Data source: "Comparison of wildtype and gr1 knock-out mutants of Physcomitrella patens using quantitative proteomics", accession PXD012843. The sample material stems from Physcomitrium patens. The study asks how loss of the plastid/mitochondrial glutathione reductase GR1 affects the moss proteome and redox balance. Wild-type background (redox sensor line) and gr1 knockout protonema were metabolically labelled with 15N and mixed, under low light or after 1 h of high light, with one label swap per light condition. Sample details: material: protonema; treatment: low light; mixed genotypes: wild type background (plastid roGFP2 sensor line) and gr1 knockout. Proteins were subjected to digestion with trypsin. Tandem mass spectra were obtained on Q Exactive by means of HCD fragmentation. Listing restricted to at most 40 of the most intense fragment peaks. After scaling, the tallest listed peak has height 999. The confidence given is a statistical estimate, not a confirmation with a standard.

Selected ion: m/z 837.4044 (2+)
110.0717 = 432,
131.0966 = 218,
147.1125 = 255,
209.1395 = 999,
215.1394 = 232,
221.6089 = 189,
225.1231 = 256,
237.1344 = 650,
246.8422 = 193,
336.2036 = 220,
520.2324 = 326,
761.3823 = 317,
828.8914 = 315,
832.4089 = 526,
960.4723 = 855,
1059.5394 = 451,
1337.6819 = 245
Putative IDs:
1. ELEDQVQALQEESR [90%]
Modified residues: none; Molecular formula: C68H112N20O29; Theoretical neutral mass: 1672.7904 Da; Matched intensity: 49%; From protein: Uncharacterized protein (LOC112293578, A0A2K1J9K2); Protein positions: 110-123; Species: Physcomitrium patens; Measured neutral mass: 1672.794 Da
What each peak is:
520.2324 y4
761.3823 y6
832.4089 y7
960.4723 y8
1059.5394 y9
225.1231 b2-H2O
215.1394 a2
828.8914 precursor-NH3++